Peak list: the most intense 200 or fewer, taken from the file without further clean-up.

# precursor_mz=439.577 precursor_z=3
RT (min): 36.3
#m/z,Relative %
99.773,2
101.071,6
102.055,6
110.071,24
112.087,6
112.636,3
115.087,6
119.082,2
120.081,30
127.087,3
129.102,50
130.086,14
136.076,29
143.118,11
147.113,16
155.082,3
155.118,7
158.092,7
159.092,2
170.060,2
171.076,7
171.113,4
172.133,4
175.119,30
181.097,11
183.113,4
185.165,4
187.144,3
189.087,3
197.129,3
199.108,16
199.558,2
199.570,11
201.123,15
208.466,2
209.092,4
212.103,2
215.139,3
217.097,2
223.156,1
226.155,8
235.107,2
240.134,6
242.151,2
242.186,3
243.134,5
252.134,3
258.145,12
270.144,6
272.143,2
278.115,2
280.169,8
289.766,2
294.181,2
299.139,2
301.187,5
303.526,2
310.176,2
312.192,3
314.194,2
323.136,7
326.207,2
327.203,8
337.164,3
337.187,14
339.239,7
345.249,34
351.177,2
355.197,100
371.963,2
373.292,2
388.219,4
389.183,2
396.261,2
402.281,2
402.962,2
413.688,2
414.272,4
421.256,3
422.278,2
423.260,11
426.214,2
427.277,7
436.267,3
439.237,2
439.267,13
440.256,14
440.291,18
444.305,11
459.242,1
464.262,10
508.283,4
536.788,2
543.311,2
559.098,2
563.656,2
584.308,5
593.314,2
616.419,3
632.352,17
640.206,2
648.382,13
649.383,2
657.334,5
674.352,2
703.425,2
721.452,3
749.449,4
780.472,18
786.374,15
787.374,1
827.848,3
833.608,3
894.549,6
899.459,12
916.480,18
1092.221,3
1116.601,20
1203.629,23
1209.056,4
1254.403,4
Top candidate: LSTVIEDDRLR
Probability correct: 0.99
Next best: n/a
Modifications: none | Calculated monoisotopic mass: 1315.7096 Da | Explained intensity: 21% | Cleavages seen: 8 of 10 | Organism: Schistosoma mansoni | Residues whose order the peaks leave open: I5-E6, R9-L10
Identified fragments:
y1: 175.119
y10: 1203.629
y9: 1116.601
y7: 916.480
b2: 201.123
y6-NH3: 786.374
y7-NH3: 899.459
y3: 444.305
y4²⁺: 280.169
y1-NH3: 158.092
y3-NH3: 427.277
immonium R-NH3: 112.087
immonium E: 102.055
y5-NH3: 657.334
b2-H2O: 183.113
y8²⁺: 508.283
y5: 674.352
y10-H2O²⁺: 593.314
y6-NH3 13C: 787.374

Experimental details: This one is from Schistosoma mansoni. Experimental condition: material: esophageal fragment; time: adult, 45 days after mouse infection. Proteins were subjected to digestion with trypsin.